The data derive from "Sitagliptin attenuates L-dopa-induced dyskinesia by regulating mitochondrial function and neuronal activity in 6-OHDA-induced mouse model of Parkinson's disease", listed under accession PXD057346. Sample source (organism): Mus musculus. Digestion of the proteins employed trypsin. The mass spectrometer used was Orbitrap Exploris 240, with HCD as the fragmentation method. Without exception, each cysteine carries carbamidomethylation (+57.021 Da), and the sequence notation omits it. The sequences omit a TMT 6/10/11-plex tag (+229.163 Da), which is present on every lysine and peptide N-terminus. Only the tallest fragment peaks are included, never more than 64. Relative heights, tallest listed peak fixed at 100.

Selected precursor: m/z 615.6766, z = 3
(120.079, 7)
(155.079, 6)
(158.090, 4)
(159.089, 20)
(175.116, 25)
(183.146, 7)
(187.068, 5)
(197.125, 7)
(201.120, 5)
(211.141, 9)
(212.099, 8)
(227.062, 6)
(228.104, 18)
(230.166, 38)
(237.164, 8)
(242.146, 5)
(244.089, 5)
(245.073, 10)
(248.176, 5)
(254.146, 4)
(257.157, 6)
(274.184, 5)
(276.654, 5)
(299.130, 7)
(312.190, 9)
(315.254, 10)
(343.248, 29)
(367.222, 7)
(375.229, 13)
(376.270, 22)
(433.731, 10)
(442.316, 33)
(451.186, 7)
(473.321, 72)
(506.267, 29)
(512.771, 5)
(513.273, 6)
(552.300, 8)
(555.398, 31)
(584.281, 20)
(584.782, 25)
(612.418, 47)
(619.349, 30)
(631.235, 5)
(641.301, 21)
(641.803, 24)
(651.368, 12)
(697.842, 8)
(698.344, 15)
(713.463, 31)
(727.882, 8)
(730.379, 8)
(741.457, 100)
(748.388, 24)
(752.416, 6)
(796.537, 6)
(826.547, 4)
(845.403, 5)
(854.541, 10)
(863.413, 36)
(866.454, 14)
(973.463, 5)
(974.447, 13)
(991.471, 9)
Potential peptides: {"LVLGELQDELMTVR": "99%"}
Monoisotopic mass: 1844.0280 Da
Bond coverage: 13 of 13
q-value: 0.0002
Taxon: Mus musculus
Observed mass: 1844.008 Da
Ions assigned:
175.116  y1 +R
274.184  y2 +V
375.229  y3 +T
506.267  y4 +M
619.349  y5 +L
748.388  y6 +E
863.413  y7 +D
991.471  y8 +Q
343.248  b1 +L
442.316  b2 +V
555.398  b3 +L
612.418  b4 +G
741.457  b5 +E
854.541  b6 +L
158.090  y1-NH3
257.157  y2-NH3
730.379  y6-H2O
845.403  y7-H2O
973.463  y8-H2O
974.447  y8-NH3
315.254  a1
713.463  a5
826.547  a6
187.068  int GE
201.120  int TV
227.062  int DE-H2O
242.146  int LQ
244.089  int QD
245.073  int DE
230.166  whole tag